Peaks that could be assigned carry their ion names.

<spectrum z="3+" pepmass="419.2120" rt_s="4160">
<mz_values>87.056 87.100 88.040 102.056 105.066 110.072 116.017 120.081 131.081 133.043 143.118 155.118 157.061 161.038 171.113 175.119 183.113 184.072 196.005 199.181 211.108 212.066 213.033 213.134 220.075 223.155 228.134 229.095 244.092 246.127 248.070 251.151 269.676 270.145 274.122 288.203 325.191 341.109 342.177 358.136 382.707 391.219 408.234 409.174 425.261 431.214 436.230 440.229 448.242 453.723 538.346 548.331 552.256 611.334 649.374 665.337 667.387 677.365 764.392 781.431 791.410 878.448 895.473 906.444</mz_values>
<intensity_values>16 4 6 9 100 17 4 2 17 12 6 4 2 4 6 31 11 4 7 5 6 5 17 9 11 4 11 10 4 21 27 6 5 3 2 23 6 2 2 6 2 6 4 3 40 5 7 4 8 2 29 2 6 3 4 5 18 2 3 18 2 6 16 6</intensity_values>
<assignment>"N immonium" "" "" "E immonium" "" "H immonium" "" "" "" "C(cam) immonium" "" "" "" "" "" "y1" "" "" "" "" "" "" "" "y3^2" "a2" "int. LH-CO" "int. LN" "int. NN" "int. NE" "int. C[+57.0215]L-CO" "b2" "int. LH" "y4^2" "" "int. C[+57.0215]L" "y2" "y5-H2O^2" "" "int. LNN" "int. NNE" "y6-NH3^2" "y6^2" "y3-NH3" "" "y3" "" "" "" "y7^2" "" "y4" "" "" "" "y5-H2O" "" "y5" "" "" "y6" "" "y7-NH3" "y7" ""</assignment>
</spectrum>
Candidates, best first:
- SC[+57.0215]LNNELHLR (almost certain, 99%)
Elemental formula: C51H86N18O17S | Explained intensity: 59% | Cleavages seen: 8 of 9

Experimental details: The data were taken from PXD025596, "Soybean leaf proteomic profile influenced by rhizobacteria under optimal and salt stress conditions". The material is from Glycine max. Recorded for this sample: material: leaf; setting: growth chamber, vermiculite; time: 28 days after planting. Peptides were generated by digestion with trypsin. The experiment used Q Exactive HF as its mass spectrometer.